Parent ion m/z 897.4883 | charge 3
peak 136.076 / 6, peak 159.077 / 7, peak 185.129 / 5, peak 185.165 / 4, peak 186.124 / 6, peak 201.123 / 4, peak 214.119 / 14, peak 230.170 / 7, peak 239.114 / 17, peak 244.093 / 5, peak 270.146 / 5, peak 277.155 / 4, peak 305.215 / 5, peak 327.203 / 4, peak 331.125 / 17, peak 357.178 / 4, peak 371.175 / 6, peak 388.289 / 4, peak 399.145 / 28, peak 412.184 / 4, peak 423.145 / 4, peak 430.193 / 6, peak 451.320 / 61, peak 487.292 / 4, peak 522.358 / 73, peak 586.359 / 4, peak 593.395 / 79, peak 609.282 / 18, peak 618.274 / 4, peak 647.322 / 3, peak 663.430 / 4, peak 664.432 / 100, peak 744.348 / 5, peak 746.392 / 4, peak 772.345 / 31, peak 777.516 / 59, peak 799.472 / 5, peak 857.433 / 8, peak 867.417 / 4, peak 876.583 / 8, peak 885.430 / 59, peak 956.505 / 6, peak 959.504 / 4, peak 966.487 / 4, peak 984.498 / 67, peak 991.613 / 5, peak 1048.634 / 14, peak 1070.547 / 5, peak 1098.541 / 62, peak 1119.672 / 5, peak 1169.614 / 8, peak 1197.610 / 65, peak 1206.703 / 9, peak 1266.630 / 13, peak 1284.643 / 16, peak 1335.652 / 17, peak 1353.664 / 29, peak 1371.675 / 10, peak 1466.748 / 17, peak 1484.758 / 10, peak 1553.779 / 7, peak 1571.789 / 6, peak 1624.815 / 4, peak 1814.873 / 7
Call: THC(cam)PIYLVNVSSISAGDVIAAAK(tmtpro)
Conf.: 99%
Formula: C113[13C]7H197N29[15N]2O36S
Monoisotopic mass: 2689.4434 Da
Share of listed intensity explained: 93%
Cleavages seen: 20 of 22
Source protein: Dihydropyrimidinase-related protein 5 (Dpysl5, Q9JHU0)
Residues: 239-261
Peak assignments: y1 +K(tmtpro) (451.320) | y2 +A (522.358) | y3 +A (593.395) | y4 +A (664.432) | y5 +I (777.516) | y6 +V (876.583) | y7 +D (991.613) | y8 +G (1048.634) | y9 +A (1119.672) | y10 +S (1206.703) | b2 +TH (239.114) | b3 +C(cam) (399.145) | b5 +PI (609.282) | b6 +Y (772.345) | b7 +L (885.430) | b8 +V (984.498) | b9 +N (1098.541) | b10 +V (1197.610) | b11 +S (1284.643) | b12 +S (1371.675) | b13 +I (1484.758) | b14 +S (1571.789) | b17 +AGD (1814.873) | b7-H2O (867.417) | b8-H2O (966.487) | b11-H2O (1266.630) | b12-H2O (1353.664) | b13-H2O (1466.748) | b14-H2O (1553.779) | b15-H2O (1624.815) | a6 (744.348) | a7 (857.433) | a8 (956.505) | a9 (1070.547) | a10 (1169.614) | SA internal (159.077) | IA internal (185.129) | VN-CO internal (186.124) | SI internal (201.123) | VN internal (214.119) | AGD internal (244.093) | IY internal (277.155) | LVN internal (327.203) | SAGD internal (331.125) | C(cam)PI internal (371.175) | PIYL internal (487.292) | PIYLV internal (586.359) | Imm-Y (136.076) | cleaved tag (305.215)

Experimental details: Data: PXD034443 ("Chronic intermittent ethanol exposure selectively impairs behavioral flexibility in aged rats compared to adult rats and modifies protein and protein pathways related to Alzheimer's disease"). The sample material stems from Rattus norvegicus. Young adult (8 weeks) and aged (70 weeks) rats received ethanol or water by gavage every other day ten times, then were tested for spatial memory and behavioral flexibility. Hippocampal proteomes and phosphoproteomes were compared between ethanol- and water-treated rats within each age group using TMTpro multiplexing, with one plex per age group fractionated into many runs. The protease here was trypsin. Spectra were acquired on Q Exactive HF.